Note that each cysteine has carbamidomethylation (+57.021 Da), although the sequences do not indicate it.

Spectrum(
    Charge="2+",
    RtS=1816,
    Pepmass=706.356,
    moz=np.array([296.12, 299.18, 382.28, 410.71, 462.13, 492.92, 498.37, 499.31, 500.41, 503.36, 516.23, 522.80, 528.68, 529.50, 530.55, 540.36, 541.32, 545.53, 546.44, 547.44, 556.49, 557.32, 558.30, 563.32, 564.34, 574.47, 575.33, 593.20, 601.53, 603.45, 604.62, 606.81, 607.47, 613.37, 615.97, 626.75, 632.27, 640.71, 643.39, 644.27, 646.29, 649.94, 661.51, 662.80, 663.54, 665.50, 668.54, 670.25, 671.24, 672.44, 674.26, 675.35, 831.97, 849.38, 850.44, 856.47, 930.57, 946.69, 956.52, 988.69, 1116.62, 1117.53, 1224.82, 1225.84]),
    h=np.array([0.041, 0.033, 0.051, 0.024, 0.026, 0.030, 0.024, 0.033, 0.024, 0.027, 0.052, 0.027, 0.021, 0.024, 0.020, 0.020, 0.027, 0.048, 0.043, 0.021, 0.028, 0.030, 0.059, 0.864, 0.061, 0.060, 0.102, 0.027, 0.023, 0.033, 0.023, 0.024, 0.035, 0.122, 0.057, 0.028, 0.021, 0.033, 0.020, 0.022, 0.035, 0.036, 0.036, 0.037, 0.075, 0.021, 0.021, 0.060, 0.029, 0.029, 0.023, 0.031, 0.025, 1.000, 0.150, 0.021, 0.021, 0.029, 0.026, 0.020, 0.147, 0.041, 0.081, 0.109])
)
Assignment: SVCKQVFPGLNY, very high
Molecular formula: C64H98N16O18S
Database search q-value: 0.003
Protein match: Apolipoprotein B-100 (APOB, P04114)
Species: Homo sapiens
Ions assigned:
mz,ion
296.12,y2+
563.32,y5+
564.34,y5+ M+1
575.33,a5+
603.45,b5+
613.37,y10++
849.38,b7+
850.44,b7+ M+1
1116.62,b10+
1117.53,b10+ M+1

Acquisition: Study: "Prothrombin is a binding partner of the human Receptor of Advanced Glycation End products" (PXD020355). The biological source of the sample is Homo sapiens. Sample conditions: material: plasma; extract: pull-down eluate, SDS-PAGE gel band, trypsin and chymotrypsin in-gel digest; fraction: gel spot 35. The enzyme used for digestion was chymotrypsin. Note that the data were acquired on LTQ Orbitrap with CID fragmentation. MS2 resolution: low (0.5 m/z tolerance).